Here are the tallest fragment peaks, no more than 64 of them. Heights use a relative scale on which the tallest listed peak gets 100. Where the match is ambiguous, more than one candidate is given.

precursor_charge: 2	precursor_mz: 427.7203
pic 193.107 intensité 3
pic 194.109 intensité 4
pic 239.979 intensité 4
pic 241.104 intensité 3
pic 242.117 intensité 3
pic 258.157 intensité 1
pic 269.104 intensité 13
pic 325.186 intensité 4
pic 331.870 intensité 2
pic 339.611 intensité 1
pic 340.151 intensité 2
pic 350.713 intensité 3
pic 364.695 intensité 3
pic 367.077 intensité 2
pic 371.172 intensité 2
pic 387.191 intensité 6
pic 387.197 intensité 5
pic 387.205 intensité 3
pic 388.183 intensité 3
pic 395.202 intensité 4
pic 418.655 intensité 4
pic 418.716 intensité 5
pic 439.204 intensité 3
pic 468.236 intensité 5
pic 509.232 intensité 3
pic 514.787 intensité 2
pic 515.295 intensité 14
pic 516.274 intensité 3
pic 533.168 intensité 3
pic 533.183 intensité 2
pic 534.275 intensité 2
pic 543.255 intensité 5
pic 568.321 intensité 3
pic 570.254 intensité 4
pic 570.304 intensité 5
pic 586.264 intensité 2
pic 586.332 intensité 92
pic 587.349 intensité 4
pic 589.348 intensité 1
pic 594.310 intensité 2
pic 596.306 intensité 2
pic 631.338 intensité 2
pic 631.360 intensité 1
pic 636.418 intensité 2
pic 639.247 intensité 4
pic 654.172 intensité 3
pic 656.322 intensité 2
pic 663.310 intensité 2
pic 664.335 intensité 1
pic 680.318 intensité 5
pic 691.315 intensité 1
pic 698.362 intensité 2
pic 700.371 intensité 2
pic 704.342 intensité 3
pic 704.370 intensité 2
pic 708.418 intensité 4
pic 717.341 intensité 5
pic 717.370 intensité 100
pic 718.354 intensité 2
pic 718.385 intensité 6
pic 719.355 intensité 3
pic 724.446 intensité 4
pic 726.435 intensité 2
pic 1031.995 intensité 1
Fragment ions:
387.197  y3 +PDR
515.295  y4 +K
586.332  y5 +A
717.370  y6 +M
269.104  b2 +HM
468.236  b4 +AK
680.318  b6 +PD
568.321  y5-H2O
418.716  prec-H2O++
Sequences that fit:
* HMAKPDR	almost certain
Mods: none
Elemental formula: C35H59N13O10S
Matched intensity: 61%
Bonds covered: 5 of 6
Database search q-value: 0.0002
Source protein: Ribonuclease PH (NEF87_002550, A0ABY6HS78)
Position in protein: 71-77
Measured neutral mass: 853.426 Da

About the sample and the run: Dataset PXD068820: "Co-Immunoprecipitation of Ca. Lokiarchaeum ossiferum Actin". Sample organism: Candidatus Lokiarchaeum ossiferum. Conditions of this sample: material: formaldehyde-crosslinked cell lysate; treatment: IgG beads (control); extract: immunoprecipitation, on-bead digest. Protein digestion was performed with trypsin. The mass spectrometer used for acquisition was timsTOF HT.